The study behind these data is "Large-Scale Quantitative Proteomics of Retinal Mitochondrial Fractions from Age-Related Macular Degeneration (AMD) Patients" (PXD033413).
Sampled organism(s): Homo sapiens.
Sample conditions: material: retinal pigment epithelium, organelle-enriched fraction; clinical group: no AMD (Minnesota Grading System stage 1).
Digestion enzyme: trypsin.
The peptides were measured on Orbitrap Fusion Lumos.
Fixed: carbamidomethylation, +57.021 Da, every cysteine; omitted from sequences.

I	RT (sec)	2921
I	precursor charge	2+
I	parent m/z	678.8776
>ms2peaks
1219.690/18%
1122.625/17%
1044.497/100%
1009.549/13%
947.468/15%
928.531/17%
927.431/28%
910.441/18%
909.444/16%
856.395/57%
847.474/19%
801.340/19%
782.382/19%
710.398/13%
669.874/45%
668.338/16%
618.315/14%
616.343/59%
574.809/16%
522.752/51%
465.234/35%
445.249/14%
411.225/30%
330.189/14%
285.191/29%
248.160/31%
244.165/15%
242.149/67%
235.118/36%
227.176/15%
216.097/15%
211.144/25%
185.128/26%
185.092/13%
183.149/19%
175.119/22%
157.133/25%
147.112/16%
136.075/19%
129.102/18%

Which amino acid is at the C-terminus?
Lysine, K.

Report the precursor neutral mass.
1355.741 Da, i.e. (m/z − 1.00728) × 2.

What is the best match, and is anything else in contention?
HPLTGEIVVYTK (0.99)

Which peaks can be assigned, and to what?
precursor-H2O++: 669.874
b2: 235.118
y2: 248.160
y3: 411.225
b8: 847.474
Y immonium: 136.075
y1-H2O: 129.102
y11: 1219.690
y10: 1122.625
b9-H2O: 928.531
y1: 147.112
b3-H2O: 330.189
y9: 1009.549

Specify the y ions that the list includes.
y1, y2, y3, y9, y10 and y11.

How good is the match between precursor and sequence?
Theoretical m/z 678.8797; mass error -3.1 ppm.

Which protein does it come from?
Phospholipid-transporting ATPase VB (ATP10B, O94823), residues 779 to 790.